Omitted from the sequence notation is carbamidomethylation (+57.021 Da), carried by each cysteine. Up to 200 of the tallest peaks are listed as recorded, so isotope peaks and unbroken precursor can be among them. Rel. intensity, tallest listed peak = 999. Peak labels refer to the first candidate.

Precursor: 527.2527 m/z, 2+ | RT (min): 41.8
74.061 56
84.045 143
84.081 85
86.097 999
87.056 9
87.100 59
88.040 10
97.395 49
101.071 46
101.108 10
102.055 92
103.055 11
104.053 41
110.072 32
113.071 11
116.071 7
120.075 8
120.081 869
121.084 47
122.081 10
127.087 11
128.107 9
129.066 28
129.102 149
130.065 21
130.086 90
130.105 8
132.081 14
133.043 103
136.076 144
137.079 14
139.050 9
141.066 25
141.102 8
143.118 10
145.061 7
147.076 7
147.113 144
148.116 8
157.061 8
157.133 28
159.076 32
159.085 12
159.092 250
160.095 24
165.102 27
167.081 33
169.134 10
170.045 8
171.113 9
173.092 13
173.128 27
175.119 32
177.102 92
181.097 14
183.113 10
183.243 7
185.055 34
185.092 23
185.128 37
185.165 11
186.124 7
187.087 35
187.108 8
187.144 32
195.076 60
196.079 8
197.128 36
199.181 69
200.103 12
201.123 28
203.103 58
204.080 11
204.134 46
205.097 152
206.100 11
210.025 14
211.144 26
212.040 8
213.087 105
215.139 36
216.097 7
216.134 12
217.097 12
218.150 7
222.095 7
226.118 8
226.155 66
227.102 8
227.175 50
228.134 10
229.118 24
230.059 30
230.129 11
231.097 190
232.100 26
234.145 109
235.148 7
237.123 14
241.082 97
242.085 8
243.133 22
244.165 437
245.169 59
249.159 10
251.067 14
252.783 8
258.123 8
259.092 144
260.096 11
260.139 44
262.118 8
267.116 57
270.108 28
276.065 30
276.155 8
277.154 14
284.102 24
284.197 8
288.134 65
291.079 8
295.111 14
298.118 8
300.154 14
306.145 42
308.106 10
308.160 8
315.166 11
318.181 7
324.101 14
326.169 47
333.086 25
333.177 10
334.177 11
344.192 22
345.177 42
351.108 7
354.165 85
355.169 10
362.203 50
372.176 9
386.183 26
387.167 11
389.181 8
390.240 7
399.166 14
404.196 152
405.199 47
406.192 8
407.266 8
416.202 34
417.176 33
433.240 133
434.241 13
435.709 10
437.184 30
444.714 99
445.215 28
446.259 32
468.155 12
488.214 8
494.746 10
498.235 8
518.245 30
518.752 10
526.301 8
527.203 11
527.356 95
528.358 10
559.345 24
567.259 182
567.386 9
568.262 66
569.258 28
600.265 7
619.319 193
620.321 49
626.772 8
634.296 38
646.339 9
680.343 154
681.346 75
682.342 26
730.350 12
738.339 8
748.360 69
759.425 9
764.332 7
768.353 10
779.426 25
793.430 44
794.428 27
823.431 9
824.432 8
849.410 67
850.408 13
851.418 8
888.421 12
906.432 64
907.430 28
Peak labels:
ion	m/z
y_1 +K	147.113
y_2 +S	234.145
y_3 +Q	362.203
y_4 +A	433.240
y_5 +W	619.319
y_6 +E	748.360
y_7 +T	849.410
y_8 +G	906.432
b_2 +FG	205.097
b_3 +T	306.145
y_1-H2O	129.102
y_1-NH3	130.086
y_2-H2O	216.134
y_3-H2O	344.192
y_3-NH3	345.177
y_6-H2O	730.350
y_7-H2O 2+	416.202
y_8-H2O	888.421
y_8-H2O 2+	444.714
b_2-H2O	187.087
b_3-H2O	288.134
b_4-H2O	417.176
a_2	177.102
precursor-H2O 2+	518.245
WAQ internal	386.183
EWA internal	387.167
TEWA internal	488.214
imm T	74.061
imm E-H2O	84.045
imm K-NH3	84.081
imm Q	101.071
imm K	101.108
imm E	102.055
imm F	120.081
imm W	159.092
imm F 13C	121.084
y_1-H2O 13C	130.105
y_1 13C	148.116
imm W 13C	160.095
b_2 13C	206.100
y_2 13C	235.148
y_4 13C	434.241
y_8-H2O 2+ 13C	445.215
precursor-H2O 2+ 13C	518.752
y_5 13C	620.321
y_7 13C	850.408
y_7 13C2	851.418
y_8 13C	907.430
Candidate peptides:
1. FGTEWAQSK (confidence 0.99)
Elemental formula: C48H68N12O15 | Calculated mass: 1052.4927 Da | Precursor mass error: -1.8 ppm | Intensity explained: 39% | Bonds covered: 8 of 8 | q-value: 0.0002 | Protein: Protein phosphatase 2a regulatory subunit a (PLOB_00021610, A0ABN8RLX2) | Location: 488-496 | Precursor neutral mass: 1052.491 Da | Residues whose order the peaks leave open: none
Probable co-eluting peptide: CDGYILEGK (2+, m/z 527.75): y_2 204.134, b_2 276.065, b_3 333.086, y_3 333.177, y_4 446.259, y_5 559.345, y_7 779.426

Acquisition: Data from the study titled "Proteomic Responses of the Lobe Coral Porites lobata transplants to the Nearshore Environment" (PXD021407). Sampled organism(s): Porites lobata. Sample details: material: coral fragment; extract: host S9 post-mitochondrial protein fraction, tryptic digest. Digestion enzyme: trypsin. The measurements used Q Exactive as the mass spectrometer and HCD for fragmentation.